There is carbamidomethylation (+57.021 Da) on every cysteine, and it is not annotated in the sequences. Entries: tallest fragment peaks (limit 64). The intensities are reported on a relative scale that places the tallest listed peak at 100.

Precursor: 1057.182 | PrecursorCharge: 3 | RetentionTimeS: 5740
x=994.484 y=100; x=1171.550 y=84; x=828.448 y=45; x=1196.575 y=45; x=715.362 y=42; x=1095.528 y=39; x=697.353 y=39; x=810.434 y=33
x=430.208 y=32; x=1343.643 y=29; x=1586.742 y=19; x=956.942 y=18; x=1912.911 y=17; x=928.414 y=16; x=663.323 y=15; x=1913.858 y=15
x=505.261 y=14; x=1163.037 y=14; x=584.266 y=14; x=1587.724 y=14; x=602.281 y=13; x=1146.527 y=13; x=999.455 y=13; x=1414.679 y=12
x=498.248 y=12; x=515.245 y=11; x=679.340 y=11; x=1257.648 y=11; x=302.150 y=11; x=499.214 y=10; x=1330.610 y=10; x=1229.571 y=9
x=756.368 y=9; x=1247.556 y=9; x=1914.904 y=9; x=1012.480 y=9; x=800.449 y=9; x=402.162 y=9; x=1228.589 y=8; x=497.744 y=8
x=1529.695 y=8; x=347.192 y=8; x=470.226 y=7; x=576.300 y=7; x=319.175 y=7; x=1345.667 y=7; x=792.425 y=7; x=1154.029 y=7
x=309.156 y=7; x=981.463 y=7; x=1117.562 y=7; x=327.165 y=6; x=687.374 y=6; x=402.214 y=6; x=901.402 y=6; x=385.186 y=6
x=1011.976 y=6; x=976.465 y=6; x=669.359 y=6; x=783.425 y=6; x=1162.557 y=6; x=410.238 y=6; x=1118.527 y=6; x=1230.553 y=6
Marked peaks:
347.192  y3 +AEK
505.261  y5 +GT
576.300  y6 +A
663.323  y7 +S
994.484  y10 +PSF
497.744  y10^2+
1095.528  y11 +T
1196.575  y12 +T
1343.643  y13 +F
1414.679  y14 +A
1529.695  y15 +D
1586.742  y16 +G
1912.911  y19 +PTQ
956.942  y19^2+
1171.550  y23^2+
515.245  b6
602.281  b7 +S
715.362  b8 +L
828.448  b9 +I
1257.648  b13
976.465  y10-18
1011.976  y20-18^2+
1012.480  y20-17^2+
1162.557  y23-18^2+
1163.037  y23-17^2+
584.266  b7-18
697.353  b8-18
810.434  b9-18
800.449  a9
302.150  internal PGF
309.156  internal QPT-18
327.165  internal QPT
402.162  internal TQGD
430.208  internal PGFQ
499.214  internal PTQGD
Possible sequences:
  LGGSAESLIPGFQPTQGDAFTTPSFSAGTAEK - high
Theoretical neutral mass: 3168.5251 Da; From protein: AP2-associated protein kinase 1 (Aak1, Q3UHJ0); Location: 726-757; Taxon: Mus musculus; Precursor neutral mass: 3168.524 Da

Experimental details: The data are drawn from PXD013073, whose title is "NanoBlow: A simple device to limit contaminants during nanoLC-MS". Species of origin: Mus musculus. Conditions of this sample: material: brain tryptic digest; dose: 100 ng peptide injected. The proteins were cleaved with trypsin. Instrument used: Q Exactive. Fragmentation used: HCD.